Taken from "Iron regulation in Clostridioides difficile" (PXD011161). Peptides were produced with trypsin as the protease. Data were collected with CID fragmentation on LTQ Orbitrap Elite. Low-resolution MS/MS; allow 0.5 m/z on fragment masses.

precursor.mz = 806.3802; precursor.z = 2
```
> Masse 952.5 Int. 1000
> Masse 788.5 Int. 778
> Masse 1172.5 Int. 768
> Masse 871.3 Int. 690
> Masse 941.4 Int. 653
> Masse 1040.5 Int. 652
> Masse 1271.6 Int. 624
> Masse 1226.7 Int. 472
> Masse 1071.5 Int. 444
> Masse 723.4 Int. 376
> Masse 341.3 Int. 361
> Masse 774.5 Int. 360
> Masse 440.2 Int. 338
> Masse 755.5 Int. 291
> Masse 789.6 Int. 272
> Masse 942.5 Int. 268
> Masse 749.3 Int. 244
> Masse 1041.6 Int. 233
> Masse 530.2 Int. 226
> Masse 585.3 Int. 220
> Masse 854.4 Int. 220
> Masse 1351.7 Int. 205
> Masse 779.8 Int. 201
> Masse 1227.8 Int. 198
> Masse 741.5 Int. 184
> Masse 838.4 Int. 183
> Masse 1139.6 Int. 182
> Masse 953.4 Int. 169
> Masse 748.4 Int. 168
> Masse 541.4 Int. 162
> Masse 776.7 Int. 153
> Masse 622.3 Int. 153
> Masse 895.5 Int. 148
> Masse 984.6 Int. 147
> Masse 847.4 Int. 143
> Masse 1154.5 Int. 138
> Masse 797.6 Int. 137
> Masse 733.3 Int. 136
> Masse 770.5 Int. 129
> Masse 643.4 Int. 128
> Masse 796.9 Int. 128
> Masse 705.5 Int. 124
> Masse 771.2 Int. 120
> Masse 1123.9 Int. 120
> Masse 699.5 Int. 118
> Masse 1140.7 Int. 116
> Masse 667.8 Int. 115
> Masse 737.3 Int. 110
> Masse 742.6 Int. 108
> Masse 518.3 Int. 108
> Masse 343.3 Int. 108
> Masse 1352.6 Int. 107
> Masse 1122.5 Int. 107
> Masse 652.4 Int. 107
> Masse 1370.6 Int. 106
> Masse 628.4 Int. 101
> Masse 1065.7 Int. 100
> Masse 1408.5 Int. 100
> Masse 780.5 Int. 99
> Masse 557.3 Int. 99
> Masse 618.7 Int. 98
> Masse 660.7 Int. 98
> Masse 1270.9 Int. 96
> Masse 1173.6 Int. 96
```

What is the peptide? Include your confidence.
FIDNGIGM(+15.99)TEEEIK
Confidence in the match: 0.99

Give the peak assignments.
952.5 is y8, 530.2 is b5-NH3, 1351.7 is y12, 953.4 is y8 iso1, 748.4 is y6, 895.5 is y7, 847.4 is b8-NH3, 797.6 is precursor-H2O²⁺, 643.4 is b6-NH3, 699.5 is b7-H2O, 518.3 is y4, 1122.5 is y10, 1065.7 is y9

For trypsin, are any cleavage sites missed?
The peptide contains none.